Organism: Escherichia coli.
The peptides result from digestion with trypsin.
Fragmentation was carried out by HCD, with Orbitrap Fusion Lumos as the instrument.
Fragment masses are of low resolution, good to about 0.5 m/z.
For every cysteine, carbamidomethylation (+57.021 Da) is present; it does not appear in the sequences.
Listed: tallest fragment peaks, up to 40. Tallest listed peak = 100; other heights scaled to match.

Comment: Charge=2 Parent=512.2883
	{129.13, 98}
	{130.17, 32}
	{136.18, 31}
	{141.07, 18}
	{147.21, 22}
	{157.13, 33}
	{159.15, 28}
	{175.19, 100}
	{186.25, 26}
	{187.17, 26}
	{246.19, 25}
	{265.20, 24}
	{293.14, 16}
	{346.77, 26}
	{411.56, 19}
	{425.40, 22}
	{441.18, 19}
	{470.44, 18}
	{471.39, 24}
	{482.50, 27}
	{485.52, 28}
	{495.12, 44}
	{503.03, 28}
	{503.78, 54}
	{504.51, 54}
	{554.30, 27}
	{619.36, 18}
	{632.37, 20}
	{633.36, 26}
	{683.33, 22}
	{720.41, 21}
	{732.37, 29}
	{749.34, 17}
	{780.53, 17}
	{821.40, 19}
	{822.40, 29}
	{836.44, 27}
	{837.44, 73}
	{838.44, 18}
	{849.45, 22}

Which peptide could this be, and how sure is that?
ALREIHER
Probability: 0.99

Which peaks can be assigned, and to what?
a2 at 157.13; y1 at 175.19; b7^2 at 425.40; y3 at 441.18; b4 at 470.44; y4 at 554.30; y5 at 683.33; b6 at 720.41; y6-18 or a7 at 821.40; y6-17 at 822.40; b7 at 849.45

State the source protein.
FKBP-type 22 kDa peptidyl-prolyl cis-trans isomerase (fklB, P0A9L3), residues 61 to 68.

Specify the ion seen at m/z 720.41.
m/z: 720.41 | Ion: b6 | Description: the first 6 residues (ALREIH), charge 1+

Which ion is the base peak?
m/z 175.19 corresponds to y1, i.e. the last residue (R), charge 1+.

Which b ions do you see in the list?
b4, b6 and b7.